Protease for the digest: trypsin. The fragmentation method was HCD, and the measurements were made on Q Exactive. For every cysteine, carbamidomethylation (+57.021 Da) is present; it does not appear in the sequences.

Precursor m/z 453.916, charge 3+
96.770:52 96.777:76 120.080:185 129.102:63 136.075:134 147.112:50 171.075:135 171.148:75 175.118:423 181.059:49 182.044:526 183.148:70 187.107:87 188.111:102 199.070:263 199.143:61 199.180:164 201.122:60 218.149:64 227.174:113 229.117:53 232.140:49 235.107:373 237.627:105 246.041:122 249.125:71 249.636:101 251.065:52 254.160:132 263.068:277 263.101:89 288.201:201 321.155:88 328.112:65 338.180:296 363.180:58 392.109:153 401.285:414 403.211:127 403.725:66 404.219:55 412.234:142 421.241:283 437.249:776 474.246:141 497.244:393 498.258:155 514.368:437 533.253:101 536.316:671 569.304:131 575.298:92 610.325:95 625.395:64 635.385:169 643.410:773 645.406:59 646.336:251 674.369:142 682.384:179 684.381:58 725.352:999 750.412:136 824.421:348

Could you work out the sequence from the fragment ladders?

The 3+ precursor ion, m/z 453.916, has neutral mass 1358.726 Da.

Beginning at water plus a proton (19.018), read the y ions from the C-terminus:
y1 175.118: +156.100 = R
y2 338.180: +163.062 = Y
y3 437.249: +99.069 = V
y4 536.316: +99.067 = V
y5 635.385: +99.069 = V
y6 750.412: +115.027 = D
Remainder from the last y ion to MH+: 609.32 = an open gap

Take a proton (1.007) as the start and read the b series from the N-terminus:
b2 254.160: +253.153 = possibly P + R
b4 497.244: +243.084 = possibly D + Q, or E + N, or G + W
b5 610.325: +113.081 = L/I
b6 725.352: +115.027 = D
b7 824.421: +99.069 = V

What the steps support is (253.153 Da)(243.084 Da)LDVVVYR; they leave the rest open. I and L are not distinguished.

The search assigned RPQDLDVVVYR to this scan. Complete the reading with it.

RP weighs 253.154, for the gap of 253.153.
QD weighs 243.086, for the gap of 243.084.
Its calculated mass is 1358.731 Da, and the precursor gives 1358.726.

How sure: 0.99
Identified fragments: 136.075: Y immonium, 175.118: y1, 249.125: b4++, 254.160: b2, 321.155: y2-NH3, 338.180: y2, 363.180: b6++, 437.249: y3, 497.244: b4, 536.316: y4, 610.325: b5, 635.385: y5, 725.352: b6, 750.412: y6, 824.421: b7
Probable second peptide in the scan: DM[Oxidation]EIILR, 2+, precursor 453.24. Ions: 263.068: b2, 288.201: y2, 392.109: b3, 401.285: y3, 514.368: y4, 643.410: y5